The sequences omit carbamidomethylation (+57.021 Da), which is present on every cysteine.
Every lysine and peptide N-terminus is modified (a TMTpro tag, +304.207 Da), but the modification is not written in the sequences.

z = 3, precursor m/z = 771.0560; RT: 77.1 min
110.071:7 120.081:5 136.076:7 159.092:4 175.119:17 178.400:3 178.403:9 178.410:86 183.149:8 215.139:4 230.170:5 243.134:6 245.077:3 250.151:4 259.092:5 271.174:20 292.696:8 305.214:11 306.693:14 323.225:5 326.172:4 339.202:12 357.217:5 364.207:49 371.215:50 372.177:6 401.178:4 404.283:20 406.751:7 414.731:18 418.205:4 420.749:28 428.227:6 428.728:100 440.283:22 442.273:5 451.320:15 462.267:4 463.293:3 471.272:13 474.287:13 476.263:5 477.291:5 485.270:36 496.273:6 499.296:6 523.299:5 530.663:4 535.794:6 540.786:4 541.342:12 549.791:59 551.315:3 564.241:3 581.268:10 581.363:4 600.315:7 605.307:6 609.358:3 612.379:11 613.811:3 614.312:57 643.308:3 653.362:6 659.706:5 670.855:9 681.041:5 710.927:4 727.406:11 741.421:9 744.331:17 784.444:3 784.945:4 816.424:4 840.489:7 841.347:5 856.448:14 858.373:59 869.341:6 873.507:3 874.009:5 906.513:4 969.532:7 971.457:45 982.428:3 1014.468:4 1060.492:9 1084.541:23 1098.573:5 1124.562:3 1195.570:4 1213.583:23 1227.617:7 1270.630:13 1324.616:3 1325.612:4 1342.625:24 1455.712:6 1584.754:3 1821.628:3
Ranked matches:
1) VHADELEELINYYQDR: firm, 99%
Modified residues: only the fixed ones; Elemental formula: C96[13C]7H156N24[15N]2O34; Calculated monoisotopic mass: 2310.1453 Da; Intensity explained: 60%; Backbone bonds with an ion: 14 of 15; From protein: Clathrin heavy chain 1 (CLTC, Q00610); Location: 1278-1293; Species: Homo sapiens; Neutral mass: 2310.146 Da; Residues the ladder does not order: Q14-D15
Peaks accounted for: 428.728 [b5^2+], 858.373 [y6], 549.791 [b7^2+], 614.312 [b8^2+], 364.207 [b4^2+], 971.457 [y7], 485.270 [b6^2+], 1342.625 [y10], 1213.583 [y9], 1084.541 [y8], 271.174 [b2^2+], 404.283 [b1], 744.331 [y5], 175.119 [y1], 856.448 [b5], 306.693 [b3^2+], 541.342 [b2], 612.379 [b3], 305.214 [whole tag], 727.406 [b4], 581.268 [y4], 670.855 [b9^2+], 1227.617 [b8], 110.071 [immonium H], 136.076 [immonium Y], 969.532 [b6], 372.177 [internal ELE], 1455.712 [y11], 243.134 [internal EL], 605.307 [b8-H2O^2+], 1098.573 [b7], 841.347 [y6-NH3], 476.263 [b6-H2O^2+], 259.092 [internal EE], 401.178 [y3-NH3], 1195.570 [y9-H2O], 418.205 [y3], 1325.612 [y10-NH3], 540.786 [b7-H2O^2+], 215.139 [internal EL-CO], 1324.616 [y10-H2O], 1584.754 [y12], 245.077 [internal DE], 564.241 [y4-NH3]

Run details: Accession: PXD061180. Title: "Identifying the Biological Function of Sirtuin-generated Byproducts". The sample comes from Homo sapiens. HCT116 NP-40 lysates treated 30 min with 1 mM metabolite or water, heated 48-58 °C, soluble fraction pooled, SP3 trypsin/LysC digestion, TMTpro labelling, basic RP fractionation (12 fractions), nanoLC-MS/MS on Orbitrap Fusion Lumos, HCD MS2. Sample details: strain: HCT116; material: cell lysate; extract: soluble fraction after 48-58 °C heat gradient; multiplexed treatments: water control, O-acetyl-ADP-ribose, ADP-ribose, nicotinamide, NAD, AMP (1 mM each). Digested with trypsin. Spectra from Orbitrap Fusion Lumos, fragmentation method HCD.